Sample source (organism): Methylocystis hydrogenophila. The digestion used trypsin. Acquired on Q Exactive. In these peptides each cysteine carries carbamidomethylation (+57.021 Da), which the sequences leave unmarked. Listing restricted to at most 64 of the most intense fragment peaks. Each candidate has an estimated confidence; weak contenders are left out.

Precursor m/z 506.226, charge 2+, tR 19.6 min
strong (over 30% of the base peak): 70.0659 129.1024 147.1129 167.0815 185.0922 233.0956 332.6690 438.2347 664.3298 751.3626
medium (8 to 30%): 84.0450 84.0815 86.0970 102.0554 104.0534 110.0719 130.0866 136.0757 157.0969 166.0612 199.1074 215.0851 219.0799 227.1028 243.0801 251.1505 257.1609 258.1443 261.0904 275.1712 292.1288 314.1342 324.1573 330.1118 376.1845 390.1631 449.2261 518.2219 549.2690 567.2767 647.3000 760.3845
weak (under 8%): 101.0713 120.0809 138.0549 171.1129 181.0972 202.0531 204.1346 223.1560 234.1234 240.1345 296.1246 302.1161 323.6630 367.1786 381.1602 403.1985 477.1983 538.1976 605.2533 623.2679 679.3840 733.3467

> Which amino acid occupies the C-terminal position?
K, lysine.

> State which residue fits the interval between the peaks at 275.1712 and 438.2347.
Measured gap 163.0635 versus residue mass 163.0633: a match to tyrosine (Y).

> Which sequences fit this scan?
EMSPEYQK (prob. 99%)

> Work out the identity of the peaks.
70.07 = immonium P, 84.05 = immonium E-H2O, 84.08 = immonium K-NH3, 101.07 = immonium Q, 102.06 = a1, 104.05 = immonium M, 129.10 = y1-H2O, 130.09 = y1-NH3, 136.08 = immonium Y, 147.11 = y1, 157.10 = int. SP-CO, 167.08 = int. SP-H2O, 185.09 = int. SP, 199.11 = int. PE-CO, 219.08 = int. MS, 227.10 = int. PE, 233.10 = a2, 243.08 = b2-H2O, 257.16 = y2-H2O, 258.14 = y2-NH3, 261.09 = b2, 275.17 = y2, 292.13 = int. YQ, 296.12 = int. SPE-H2O, 314.13 = int. SPE, 323.66 = y5-H2O 2+, 324.16 = y5-NH3 2+, 330.11 = b3-H2O, 332.67 = y5 2+, 367.18 = y6-H2O 2+, 376.18 = y6 2+, 390.16 = int. PEY, 438.23 = y3, 477.20 = int. SPEY, 518.22 = int. PEYQ, 549.27 = y4-H2O, 567.28 = y4, 647.30 = y5-NH3, 664.33 = y5, 733.35 = y6-H2O, 751.36 = y6

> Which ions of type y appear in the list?
y1, y2, y3, y4, y5 and y6.